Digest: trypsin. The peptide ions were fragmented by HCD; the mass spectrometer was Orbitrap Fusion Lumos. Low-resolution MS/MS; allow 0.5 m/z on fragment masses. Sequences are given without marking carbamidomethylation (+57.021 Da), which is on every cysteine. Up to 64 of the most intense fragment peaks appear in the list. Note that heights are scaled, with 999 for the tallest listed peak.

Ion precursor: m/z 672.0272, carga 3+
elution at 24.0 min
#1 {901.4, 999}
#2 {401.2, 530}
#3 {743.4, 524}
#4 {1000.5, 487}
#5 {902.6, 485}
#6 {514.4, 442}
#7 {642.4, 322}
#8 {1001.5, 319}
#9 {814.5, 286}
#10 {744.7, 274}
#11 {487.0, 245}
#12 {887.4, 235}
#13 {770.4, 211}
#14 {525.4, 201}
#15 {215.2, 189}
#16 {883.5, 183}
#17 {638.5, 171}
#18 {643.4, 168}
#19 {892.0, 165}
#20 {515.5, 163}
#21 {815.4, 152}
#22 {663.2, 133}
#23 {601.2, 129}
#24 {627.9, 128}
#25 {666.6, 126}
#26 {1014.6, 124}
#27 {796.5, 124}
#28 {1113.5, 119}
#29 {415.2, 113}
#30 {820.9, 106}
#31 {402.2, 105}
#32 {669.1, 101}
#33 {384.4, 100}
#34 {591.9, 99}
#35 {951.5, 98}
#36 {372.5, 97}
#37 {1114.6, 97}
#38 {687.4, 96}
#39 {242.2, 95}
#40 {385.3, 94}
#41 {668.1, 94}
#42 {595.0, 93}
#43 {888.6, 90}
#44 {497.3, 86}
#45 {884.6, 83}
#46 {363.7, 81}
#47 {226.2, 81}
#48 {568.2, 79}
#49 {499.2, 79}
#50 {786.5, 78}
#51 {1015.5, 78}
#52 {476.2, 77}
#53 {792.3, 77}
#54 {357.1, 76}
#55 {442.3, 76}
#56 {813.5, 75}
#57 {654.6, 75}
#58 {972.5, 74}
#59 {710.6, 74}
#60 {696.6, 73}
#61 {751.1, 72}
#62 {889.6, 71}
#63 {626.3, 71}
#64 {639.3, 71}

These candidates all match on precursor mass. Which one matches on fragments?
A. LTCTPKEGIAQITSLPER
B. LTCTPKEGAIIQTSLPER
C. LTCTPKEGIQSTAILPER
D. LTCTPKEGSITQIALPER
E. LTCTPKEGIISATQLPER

Option E, LTCTPKEGIISATQLPER. b and y ions with a match: 13 for A, 10 for B, 11 for C, 10 for D and 19 for E.

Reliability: confident
Peak annotations: 401.2 [y3], 514.4 [y4], 642.4 [y5], 743.4 [y6], 372.5 [y6++], 814.5 [y7], 901.4 [y8], 1014.6 [y9], 770.4 [y14++], 820.9 [y15++], 215.2 [b2], 476.2 [b4], 887.4 [b8], 1000.5 [b9], 1113.5 [b10], 687.4 [b13++], 751.1 [b14++], 497.3 [y4-NH3], 796.5 [y7-H2O], 883.5 [y8-H2O], 357.1 [b3-H2O], 813.5 [b7-NH3], 591.9 [b11-H2O++], 402.2 [y3 isotope], 515.5 [y4 isotope], 643.4 [y5 isotope], 815.4 [y7 isotope], 884.6 [y8-H2O isotope], 888.6 [b8 isotope], 902.6 [y8 isotope], 1001.5 [b9 isotope], 1015.5 [y9 isotope], 1114.6 [b10 isotope]